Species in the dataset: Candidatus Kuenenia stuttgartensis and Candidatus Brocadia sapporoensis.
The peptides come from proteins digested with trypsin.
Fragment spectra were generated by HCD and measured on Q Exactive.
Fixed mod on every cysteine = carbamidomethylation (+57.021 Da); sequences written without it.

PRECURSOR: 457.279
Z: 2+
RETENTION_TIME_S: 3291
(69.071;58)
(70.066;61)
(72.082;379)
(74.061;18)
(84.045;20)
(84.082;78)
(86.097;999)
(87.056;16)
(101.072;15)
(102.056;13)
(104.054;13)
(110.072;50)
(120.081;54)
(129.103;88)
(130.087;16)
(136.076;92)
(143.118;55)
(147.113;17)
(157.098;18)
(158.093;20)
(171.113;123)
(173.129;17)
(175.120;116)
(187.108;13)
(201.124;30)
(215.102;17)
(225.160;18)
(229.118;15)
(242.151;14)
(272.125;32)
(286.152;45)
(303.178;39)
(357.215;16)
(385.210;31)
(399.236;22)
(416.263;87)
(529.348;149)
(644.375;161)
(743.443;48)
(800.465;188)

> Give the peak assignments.
* 175.12 = y1
* 303.18 = y2
* 416.26 = y3
* 529.35 = y4
* 644.38 = y5
* 743.44 = y6
* 800.47 = y7
* 171.11 = b2
* 385.21 = b4
* 158.09 = y1-NH3
* 286.15 = y2-NH3
* 399.24 = y3-NH3
* 143.12 = a2
* 357.22 = a4
* 129.10 = internal GV-CO
* 157.10 = internal GV
* 187.11 = internal VD-CO
* 201.12 = internal DI-CO
* 215.10 = internal VD
* 229.12 = internal DI
* 242.15 = internal LQ
* 272.13 = internal GVD
* 72.08 = Imm-V
* 84.05 = Imm-Q-NH3
* 86.10 = Imm-L/I
* 101.07 = Imm-Q

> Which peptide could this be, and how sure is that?
#1 IGVDILQR - firm